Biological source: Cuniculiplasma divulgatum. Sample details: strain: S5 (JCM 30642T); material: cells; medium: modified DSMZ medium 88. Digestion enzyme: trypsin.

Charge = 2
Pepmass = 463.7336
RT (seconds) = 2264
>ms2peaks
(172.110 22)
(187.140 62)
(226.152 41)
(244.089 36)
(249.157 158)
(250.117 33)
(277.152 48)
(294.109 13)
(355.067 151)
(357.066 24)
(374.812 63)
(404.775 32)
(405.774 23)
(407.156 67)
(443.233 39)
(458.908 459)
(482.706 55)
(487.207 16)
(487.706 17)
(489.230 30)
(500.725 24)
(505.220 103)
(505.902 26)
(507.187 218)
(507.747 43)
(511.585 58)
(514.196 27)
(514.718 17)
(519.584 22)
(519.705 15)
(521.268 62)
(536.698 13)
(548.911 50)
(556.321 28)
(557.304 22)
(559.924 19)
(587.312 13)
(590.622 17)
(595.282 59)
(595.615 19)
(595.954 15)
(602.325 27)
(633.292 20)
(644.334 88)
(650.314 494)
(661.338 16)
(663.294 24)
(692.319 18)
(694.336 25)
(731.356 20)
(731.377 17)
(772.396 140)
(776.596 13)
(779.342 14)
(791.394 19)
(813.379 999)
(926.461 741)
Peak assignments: 813.379 (y6); 926.461 (prec); 650.314 (y5); 249.157 (a2); 407.156 (internal YEN); 521.268 (y4); 277.152 (b2); 633.292 (y5-NH3)
Peptide: IYENYPK (prob. 0.75)